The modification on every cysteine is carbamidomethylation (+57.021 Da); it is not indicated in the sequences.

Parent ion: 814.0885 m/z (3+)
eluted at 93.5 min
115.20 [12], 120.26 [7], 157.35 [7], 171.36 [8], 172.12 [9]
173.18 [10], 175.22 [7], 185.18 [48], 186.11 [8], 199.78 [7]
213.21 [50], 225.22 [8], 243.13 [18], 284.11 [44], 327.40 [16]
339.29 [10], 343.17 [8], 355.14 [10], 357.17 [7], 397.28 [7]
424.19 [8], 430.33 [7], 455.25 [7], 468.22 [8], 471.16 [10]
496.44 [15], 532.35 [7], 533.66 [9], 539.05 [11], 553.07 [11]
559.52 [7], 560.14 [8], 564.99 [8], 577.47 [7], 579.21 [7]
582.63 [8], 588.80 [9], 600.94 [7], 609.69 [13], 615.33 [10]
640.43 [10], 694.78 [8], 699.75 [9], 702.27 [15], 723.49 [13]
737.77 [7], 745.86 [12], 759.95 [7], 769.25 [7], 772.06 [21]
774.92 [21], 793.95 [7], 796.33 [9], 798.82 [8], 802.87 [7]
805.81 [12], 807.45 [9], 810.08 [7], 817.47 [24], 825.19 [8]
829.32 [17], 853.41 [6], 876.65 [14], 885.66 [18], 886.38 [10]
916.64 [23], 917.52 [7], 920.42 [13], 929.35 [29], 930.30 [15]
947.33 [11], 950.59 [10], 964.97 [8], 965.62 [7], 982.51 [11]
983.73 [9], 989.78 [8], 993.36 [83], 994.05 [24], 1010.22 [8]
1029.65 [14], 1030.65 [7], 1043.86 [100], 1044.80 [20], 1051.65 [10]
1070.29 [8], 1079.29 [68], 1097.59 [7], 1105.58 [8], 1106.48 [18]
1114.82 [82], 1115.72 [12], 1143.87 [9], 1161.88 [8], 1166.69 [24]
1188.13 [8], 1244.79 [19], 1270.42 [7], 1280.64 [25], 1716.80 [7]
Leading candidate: VLAATGASLDDFLHLVDSGQGPTR [99%]
Modified residues: none; Molecular formula: C106H170N30O36; Monoisotopic mass: 2439.2394 Da; Precursor mass error: +1.7 ppm; Source protein: DNA-binding protein (BK022_08630, A0A1S1P7D0); Residues whose order the peaks leave open: V1-L2, D10-F12, G19-Q20, G21-T23
Fragment ions: 120.26 imm. F | 175.22 y1 | 185.18 a2 | 213.21 b2 | 284.11 b3 | 355.14 b4 or y3-H2O | 430.33 y4 | 553.07 y15^3 | 615.33 y6 | 640.43 y12^2 | 702.27 y7 | 817.47 y8 | 829.32 y15^2 | 876.65 y16-H2O^2 | 885.66 y16^2 | 916.64 y9 | 917.52 y9 iso1 | 929.35 y17^2 | 964.97 y18^2 | 993.36 y19^2 | 1029.65 y10 | 1030.65 y10 iso1 | 1043.86 y20^2 | 1070.29 y21-H2O^2 | 1079.29 y21^2 | 1105.58 y22-H2O^2 | 1114.82 y22^2 | 1166.69 y11

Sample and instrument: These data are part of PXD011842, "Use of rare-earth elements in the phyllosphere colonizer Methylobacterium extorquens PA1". Organism: Methylorubrum extorquens PA1. Conditions of this sample: strain: PA1; material: bacterial cells; setting: in planta (Arabidopsis thaliana phyllosphere). The sample was digested using trypsin. Fragment spectra were generated by HCD and measured on Orbitrap Fusion. Fragments were measured at unit resolution, so match them within 0.5 m/z.